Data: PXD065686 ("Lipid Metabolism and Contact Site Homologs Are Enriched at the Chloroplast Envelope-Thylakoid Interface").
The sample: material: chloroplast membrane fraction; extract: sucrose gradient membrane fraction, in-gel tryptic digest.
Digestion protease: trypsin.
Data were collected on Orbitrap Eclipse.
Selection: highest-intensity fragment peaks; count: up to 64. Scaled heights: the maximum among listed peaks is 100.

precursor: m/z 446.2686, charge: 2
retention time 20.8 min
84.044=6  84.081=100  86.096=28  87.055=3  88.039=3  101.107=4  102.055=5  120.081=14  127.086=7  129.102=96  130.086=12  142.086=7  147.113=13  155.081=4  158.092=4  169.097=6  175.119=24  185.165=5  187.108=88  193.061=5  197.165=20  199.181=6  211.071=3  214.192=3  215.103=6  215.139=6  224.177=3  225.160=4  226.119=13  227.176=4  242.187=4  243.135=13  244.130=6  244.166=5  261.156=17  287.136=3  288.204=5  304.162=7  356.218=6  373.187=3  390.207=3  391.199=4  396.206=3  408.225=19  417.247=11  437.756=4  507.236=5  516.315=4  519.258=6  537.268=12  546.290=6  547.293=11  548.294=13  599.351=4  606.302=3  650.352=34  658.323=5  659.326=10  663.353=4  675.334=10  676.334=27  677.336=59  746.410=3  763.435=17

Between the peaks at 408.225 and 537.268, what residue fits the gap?
The gap is 129.043, which matches glutamate (E), residue mass 129.043.

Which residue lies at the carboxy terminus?
K (lysine).

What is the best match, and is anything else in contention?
{"KIIEFNK": 0.99}

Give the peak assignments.
147.11: y1
261.16: y2
408.23: y3
537.27: y4
650.35: y5
763.44: y6
242.19: b2
129.10: y1-H2O
130.09: y1-NH3
244.13: y2-NH3
391.20: y3-NH3
519.26: y4-H2O
746.41: y6-NH3
224.18: b2-H2O
225.16: b2-NH3
101.11: a1
214.19: a2
437.76: p-NH3++
356.22: int. IIE
84.04: imm E-H2O
84.08: imm K-NH3
86.10: imm L/I
87.06: imm N
102.06: imm E
120.08: imm F

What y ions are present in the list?
y1, y2, y3, y4, y5 and y6.